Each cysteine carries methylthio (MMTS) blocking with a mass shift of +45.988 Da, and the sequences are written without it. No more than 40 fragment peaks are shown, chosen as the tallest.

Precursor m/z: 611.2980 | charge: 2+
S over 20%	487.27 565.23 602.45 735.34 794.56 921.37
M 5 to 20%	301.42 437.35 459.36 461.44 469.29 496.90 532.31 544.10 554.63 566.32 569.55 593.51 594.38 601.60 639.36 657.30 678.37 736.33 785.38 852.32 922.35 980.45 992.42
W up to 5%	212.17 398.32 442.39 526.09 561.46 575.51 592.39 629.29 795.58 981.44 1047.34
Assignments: 437.35 y3, 565.23 y4, 678.37 y5, 735.34 y6, 921.37 y7, 461.44 y7++, 992.42 y8, 496.90 y8++, 532.31 y9++, 487.27 b5, 544.10 b6, 657.30 b7, 785.38 b8, 1047.34 b10, 212.17 b3-H2O, 469.29 b5-H2O, 526.09 b6-H2O, 639.36 b7-H2O, 629.29 a7, 602.45 p-H2O++, 566.32 y4 isotope, 736.33 y6 isotope, 922.35 y7 isotope
Candidates:
1. ASAAWGIQCLR (very strong, 99%)
PTMs: only the fixed ones
Elemental formula: C52H84N16O14S2
Bond coverage: 8 of 10
Species: Bemisia tabaci
Order not shown by the fragments: A1-S2, C9-L10

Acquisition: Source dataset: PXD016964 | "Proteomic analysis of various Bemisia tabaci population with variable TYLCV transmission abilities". The sample was taken from Bemisia tabaci. The sample: material: whole adult insects; medium: cotton seedlings. Enzyme used for proteolysis: trypsin. Mass spectrometer used: LTQ Orbitrap Velos. MS2 resolution: low (0.5 m/z tolerance).